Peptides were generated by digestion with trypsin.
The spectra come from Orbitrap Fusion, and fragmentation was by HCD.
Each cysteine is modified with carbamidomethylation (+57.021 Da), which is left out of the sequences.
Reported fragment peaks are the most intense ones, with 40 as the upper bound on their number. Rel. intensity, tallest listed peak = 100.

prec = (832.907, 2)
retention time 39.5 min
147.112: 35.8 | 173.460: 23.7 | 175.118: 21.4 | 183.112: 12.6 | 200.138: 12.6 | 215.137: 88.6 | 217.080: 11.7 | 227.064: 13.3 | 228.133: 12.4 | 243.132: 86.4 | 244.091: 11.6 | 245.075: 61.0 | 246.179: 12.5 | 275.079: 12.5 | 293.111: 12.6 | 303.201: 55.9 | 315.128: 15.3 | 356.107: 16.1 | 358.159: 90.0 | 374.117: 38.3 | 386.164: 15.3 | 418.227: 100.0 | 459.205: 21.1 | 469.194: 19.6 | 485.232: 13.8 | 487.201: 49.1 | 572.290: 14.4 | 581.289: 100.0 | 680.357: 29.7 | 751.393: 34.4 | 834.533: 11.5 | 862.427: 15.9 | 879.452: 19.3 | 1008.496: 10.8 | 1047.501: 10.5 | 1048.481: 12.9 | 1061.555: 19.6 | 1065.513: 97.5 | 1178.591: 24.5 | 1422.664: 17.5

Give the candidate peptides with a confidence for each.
{"IEDELGEQAVYN(deam)GVK": "99%"}

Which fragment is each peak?
y4+ 418.23, y5+ 581.29, y10+ 1065.51, b3+ 358.16, a2+ 215.14, b2+ 243.13, internal-ED 245.08, y3+ 303.20, b4+ 487.20, internal-EDE 374.12, y1+ 147.11, y7+ 751.39, y6+ 680.36, y11+ 1178.59, a4+ 459.21, b4-H2O+ 469.19, y8+ 879.45, y13+ 1422.66, internal-EDE-H2O 356.11, y8-NH3+ 862.43, internal-GEQA 386.16, internal-GEQ 315.13, internal-ED-H2O 227.06, y10-NH3+ 1048.48, y2+ 246.18, internal-ED-CO 217.08, y9+ 1008.50, y10-H2O+ 1047.50

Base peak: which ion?
Peak m/z 418.227 -> y4+: the last 4 residues (NGVK), charge 1+.

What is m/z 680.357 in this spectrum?
Peak m/z 680.357 -> y6+: the last 6 residues (VYNGVK), charge 1+.

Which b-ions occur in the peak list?
b2, b3 and b4.

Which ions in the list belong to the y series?
y1, y2, y3, y4, y5, y6, y7, y8, y9, y10, y11 and y13.